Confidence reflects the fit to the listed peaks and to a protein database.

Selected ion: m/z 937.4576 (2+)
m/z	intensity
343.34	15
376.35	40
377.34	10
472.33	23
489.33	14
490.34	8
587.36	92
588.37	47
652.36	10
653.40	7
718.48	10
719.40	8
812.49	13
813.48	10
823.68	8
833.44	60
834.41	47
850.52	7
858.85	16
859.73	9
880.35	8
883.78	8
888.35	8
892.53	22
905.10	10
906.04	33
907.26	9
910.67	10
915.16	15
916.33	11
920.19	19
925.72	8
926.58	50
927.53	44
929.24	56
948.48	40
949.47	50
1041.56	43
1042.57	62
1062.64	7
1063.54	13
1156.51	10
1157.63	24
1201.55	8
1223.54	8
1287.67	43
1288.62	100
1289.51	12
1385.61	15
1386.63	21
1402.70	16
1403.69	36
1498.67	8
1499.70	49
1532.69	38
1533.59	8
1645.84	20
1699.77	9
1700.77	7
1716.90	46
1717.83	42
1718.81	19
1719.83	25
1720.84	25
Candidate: [+229.1629]-IEDMDDNC[+57.0215]YLK[+229.1629]
Probability correct: 99%
Chemical formula: C74[13C]8H130N16[15N]2O27S2 | Theoretical neutral mass: 1872.9003 Da | Precursor error: +0.2 ppm | Share of listed intensity explained: 36% | Cleavages seen: 10 of 10 | From protein: CD48 antigen (CD48, P09326) | Position in protein: 141-151 | Residues whose order the peaks leave open: none
Assigned peaks: 343.34 b1, 376.35 y1, 377.34 y1 13C, 472.33 b2, 489.33 y2, 587.36 b3, 588.37 b3 13C, 652.36 y3, 718.48 b4, 812.49 y4, 833.44 b5, 926.58 y5, 948.48 b6, 1041.56 y6, 1062.64 b7, 1156.51 y7, 1287.67 y8, 1385.61 b9, 1402.70 y9, 1498.67 b10

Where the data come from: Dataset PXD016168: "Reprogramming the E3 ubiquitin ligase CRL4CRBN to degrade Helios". Source organism: Homo sapiens. Experimental condition: run type: fraction series; strain: Jurkat; material: cells; health: T-cell acute lymphoblastic leukemia cell line; time: 4 hours; tmt channels: vehicle (DMSO) x3, ALV1 1 µM, ALV2 1 µM; fraction: 24. Proteins were subjected to digestion with trypsin. The peptide ions were fragmented by CID; the mass spectrometer was Orbitrap Fusion Lumos. The fragment scans are low resolution (about ±0.5 m/z).